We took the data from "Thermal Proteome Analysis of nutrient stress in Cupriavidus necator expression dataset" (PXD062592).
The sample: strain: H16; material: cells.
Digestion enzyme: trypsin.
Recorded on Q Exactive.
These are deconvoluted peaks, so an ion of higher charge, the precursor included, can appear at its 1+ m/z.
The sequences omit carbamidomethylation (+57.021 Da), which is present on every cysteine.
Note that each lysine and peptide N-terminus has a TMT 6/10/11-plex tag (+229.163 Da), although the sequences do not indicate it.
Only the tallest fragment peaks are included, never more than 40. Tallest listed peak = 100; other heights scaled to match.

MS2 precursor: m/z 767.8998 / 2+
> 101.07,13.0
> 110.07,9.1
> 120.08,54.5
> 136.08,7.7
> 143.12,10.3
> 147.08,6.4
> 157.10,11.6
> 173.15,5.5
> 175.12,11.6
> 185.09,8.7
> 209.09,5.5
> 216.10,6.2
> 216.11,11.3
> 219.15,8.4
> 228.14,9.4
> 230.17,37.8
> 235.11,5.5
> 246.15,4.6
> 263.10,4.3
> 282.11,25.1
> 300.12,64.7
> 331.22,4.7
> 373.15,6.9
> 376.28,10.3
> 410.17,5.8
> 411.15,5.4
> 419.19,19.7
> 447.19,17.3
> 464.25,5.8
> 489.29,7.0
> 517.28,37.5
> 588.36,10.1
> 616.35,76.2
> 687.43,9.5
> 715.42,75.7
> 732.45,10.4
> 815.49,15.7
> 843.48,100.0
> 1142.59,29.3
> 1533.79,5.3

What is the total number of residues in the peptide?
Residues: 13.

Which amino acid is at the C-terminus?
A (alanine).

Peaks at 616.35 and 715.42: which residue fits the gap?
The distance between the peaks is 99.07, which fits the residue mass of valine (V), 99.07.

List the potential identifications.
TGEVVQPSDFVGA
Estimated confidence: near certain, 99%

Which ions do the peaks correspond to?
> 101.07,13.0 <immonium Q>
> 110.07,9.1 <?>
> 120.08,54.5 <immonium F>
> 136.08,7.7 <?>
> 143.12,10.3 <?>
> 147.08,6.4 <y2>
> 157.10,11.6 <internal-VG>
> 173.15,5.5 <?>
> 175.12,11.6 <?>
> 185.09,8.7 <internal-PS>
> 209.09,5.5 <?>
> 216.10,6.2 <?>
> 216.11,11.3 <?>
> 219.15,8.4 <?>
> 228.14,9.4 <y3-H2O>
> 230.17,37.8 <tag ion>
> 235.11,5.5 <internal-DF-CO>
> 246.15,4.6 <y3>
> 263.10,4.3 <internal-DF>
> 282.11,25.1 <internal-PSD-H2O>
> 300.12,64.7 <internal-PSD>
> 331.22,4.7 <b1>
> 373.15,6.9 <?>
> 376.28,10.3 <?>
> 410.17,5.8 <?>
> 411.15,5.4 <?>
> 419.19,19.7 <internal-DFVG>
> 447.19,17.3 <internal-PSDF>
> 464.25,5.8 <?>
> 489.29,7.0 <a3>
> 517.28,37.5 <b3>
> 588.36,10.1 <a4>
> 616.35,76.2 <b4>
> 687.43,9.5 <a5>
> 715.42,75.7 <b5>
> 732.45,10.4 <?>
> 815.49,15.7 <a6>
> 843.48,100.0 <b6>
> 1142.59,29.3 <b9>
> 1533.79,5.3 <?>

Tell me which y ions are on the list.
y2 and y3.